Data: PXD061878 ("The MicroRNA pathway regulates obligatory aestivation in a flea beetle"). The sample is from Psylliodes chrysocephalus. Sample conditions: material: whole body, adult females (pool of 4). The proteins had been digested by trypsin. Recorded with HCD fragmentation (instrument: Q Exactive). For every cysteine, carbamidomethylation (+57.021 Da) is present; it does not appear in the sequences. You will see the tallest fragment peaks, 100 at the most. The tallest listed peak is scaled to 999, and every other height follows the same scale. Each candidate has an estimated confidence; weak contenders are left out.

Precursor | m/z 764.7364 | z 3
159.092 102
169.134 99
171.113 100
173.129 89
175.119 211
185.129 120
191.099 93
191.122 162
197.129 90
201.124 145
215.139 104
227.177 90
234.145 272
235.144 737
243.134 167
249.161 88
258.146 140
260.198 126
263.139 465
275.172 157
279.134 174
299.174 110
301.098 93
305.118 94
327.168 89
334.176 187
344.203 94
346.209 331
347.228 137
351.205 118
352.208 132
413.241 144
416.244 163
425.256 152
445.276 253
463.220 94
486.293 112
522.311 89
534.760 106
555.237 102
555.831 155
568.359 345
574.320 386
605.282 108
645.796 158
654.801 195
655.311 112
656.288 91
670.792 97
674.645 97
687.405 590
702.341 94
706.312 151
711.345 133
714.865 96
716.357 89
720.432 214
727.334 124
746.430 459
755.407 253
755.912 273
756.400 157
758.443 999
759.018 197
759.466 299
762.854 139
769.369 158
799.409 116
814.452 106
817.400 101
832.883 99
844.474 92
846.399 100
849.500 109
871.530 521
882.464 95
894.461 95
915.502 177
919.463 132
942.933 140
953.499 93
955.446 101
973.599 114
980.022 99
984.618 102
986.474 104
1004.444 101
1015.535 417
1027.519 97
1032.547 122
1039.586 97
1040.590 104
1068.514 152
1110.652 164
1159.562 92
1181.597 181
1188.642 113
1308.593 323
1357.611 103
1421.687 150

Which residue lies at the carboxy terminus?
K, lysine.

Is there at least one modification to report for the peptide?
The answer is no.

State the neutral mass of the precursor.
Computed: 2291.187 Da. Method: (m/z − 1.00728) × 3.

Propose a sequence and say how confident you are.
VYAEAATKEDTELLAIEVAQK (very strong)

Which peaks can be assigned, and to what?
171.113,internal VA
185.129,internal LA
215.139,internal EL-CO
227.177,internal LL
235.144,a2
243.134,internal EL
258.146,y2-NH3
263.139,b2
275.172,y2
299.174,internal VAQ
334.176,b3
344.203,y6++
346.209,y3
413.241,internal AIEV
445.276,y4
463.220,b4
574.320,y5
605.282,b6
645.796,b12-H2O++
654.801,b12++
687.405,y6
702.341,b13-H2O++
711.345,b13++
758.443,y7
817.400,b8-NH3
844.474,y15++
871.530,y8
915.502,y17++
980.022,y18++
984.618,y9
1015.535,y19++
1308.593,b12
1421.687,b13
Probable co-eluting peptide: ASCVHTLADLLISK, 2+, precursor 764.42. Ions: y2 234.145, y3 347.228, b5 555.237, b6 656.288, y7 759.466, b7 769.369, y9 973.599, b10 1068.514, y10 1110.652, b11 1181.597